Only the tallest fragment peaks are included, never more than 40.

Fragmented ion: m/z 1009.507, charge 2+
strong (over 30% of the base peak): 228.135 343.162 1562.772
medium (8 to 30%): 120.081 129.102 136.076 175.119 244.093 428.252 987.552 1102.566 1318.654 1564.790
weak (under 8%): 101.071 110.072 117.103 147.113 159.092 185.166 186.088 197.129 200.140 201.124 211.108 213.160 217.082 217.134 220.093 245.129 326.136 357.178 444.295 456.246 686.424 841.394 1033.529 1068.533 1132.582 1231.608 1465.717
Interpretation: VQDIPFSEDTAELEGVLR [very high, 99%]
Theoretical neutral mass: 2017.0004 Da | Bonds covered: 11 of 17 | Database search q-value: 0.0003 | Taxon: Trypanosoma brucei | Neutral mass: 2016.999 Da | Residues whose order the peaks leave open: V1-Q2, T10-E12, L13-E14, G15-L17
Ions assigned:
mz,ion
101.07,Imm-Q
120.08,Imm-F
175.12,y_1
185.17,VL-CO internal
200.14,a_2
211.11,b_2-NH3
213.16,VL internal
217.08,SE internal
217.13,PF-CO internal
228.14,b_2
244.09,QD internal
245.13,PF internal
326.14,b_3-NH3
343.16,b_3
357.18,QDI internal
428.25,a_4
444.30,y_4
456.25,b_4
686.42,y_6
987.55,y_9
1102.57,y_10
1231.61,y_11
1318.65,y_12
1465.72,y_13
1562.77,y_14

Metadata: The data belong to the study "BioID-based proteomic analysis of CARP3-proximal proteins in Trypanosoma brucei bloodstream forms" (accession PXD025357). Organism(s): Trypanosoma brucei. Sample details: material: cells; time: bloodstream form. Protein digestion was performed with trypsin. The data come from Q Exactive. Note that fragments of known charge are reported as if singly charged.